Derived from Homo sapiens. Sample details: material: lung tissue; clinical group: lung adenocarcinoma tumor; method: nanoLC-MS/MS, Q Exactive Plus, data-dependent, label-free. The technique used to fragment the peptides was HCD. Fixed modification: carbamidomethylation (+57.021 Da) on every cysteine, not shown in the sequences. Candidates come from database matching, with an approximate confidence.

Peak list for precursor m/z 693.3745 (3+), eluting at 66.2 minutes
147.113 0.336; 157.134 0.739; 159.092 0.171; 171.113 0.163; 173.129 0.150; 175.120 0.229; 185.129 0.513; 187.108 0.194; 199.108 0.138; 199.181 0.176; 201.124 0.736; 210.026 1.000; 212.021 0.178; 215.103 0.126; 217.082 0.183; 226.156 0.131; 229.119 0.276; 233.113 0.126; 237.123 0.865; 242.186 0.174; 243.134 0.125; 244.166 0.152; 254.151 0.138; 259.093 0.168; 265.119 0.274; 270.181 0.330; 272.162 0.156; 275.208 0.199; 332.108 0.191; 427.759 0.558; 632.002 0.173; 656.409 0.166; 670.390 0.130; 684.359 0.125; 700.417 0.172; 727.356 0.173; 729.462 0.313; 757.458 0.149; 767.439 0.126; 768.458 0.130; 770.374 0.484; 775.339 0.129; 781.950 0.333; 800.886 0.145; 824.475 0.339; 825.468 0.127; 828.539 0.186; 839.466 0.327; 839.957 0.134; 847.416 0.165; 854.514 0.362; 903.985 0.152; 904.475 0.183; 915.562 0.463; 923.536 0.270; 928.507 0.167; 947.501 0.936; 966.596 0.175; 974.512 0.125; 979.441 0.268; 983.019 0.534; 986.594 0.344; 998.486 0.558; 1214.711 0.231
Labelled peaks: 147.113 [y1 +K] | 275.208 [y2 +K] | 729.462 [y6] | 828.539 [y7 +V] | 915.562 [y8 +S] | 986.594 [y9 +A] | 1214.711 [y11 +DL] | 700.417 [y13(2+) +GK] | 781.950 [y14(2+) +Y] | 839.466 [y15(2+) +D] | 903.985 [y16(2+) +E] | 947.501 [y17(2+) +S] | 632.002 [y17(3+)] | 983.019 [y18(2+) +A] | 185.129 [b2 +LA] | 272.162 [b3 +S] | 979.441 [b9] | 974.512 [y18-17(2+)] | 254.151 [b3-18] | 157.134 [a2] | 244.166 [a3] | 332.108 [internal SED]
Proposed peptide: LASEDYGKDLASVNNLLKK
Reliability: 0.99
Calculated monoisotopic mass: 2077.1055 Da; Precursor error: -1.9 ppm; Intensity explained: 39%; Backbone bonds with an ion: 14 of 18; Source protein: Spectrin alpha chain, non-erythrocytic 1 (SPTAN1, Q13813); Position in protein: 1681-1699; Species: Homo sapiens; Measured neutral mass: 2077.102 Da